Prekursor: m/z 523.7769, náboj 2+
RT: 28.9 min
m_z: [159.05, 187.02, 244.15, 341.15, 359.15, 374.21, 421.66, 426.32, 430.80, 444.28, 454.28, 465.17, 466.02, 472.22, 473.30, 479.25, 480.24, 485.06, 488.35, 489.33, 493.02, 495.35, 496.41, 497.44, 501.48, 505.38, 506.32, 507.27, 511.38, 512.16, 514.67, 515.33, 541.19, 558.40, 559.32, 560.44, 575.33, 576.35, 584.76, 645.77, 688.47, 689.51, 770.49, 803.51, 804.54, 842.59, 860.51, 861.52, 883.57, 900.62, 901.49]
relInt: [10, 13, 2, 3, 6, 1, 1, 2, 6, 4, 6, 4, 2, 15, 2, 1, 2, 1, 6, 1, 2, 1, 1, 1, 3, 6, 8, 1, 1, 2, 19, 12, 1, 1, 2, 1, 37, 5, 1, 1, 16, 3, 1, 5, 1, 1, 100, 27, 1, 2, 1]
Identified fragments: y4 at 488.35 | y5 +S at 575.33 | y6 +I at 688.47 | y7 +D at 803.51 | y8 +G at 860.51 | y8²⁺ at 430.80 | b2 +SV at 187.02 | b4 +GD at 359.15 | b5 +I at 472.22 | b6 +S at 559.32 | b9 +NNL at 900.62 | b4-H2O at 341.15 | b5-H2O at 454.28 | a2 at 159.05 | a5 at 444.28 | parent-H2O²⁺ at 514.67 | b5 iso1 at 473.30 | y4 iso1 at 489.33 | y5 iso1 at 576.35 | y6 iso1 at 689.51 | y7 iso1 at 804.54 | y8 iso1 at 861.52 | b9 iso1 at 901.49
Putative IDs:
1. SVGDISNNLK - almost certain
Modified residues: none | Chemical formula: C43H75N13O17 | Calculated mass: 1045.5404 Da | Residues whose order the peaks leave open: S1-V2, N7-L9

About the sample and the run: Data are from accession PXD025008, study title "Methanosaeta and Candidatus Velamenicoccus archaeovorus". Sample conditions: run type: fraction series; organism: Methanosaeta and Candidatus Velamenicoccus archaeovorus (enrichment culture); material: cells; medium: methanogenic medium with limonene as carbon source; fraction: gel slice 01. The peptides result from digestion with trypsin. Instrument: LTQ Orbitrap Velos (fragmentation by CID). The fragment scans are low resolution (about ±0.5 m/z).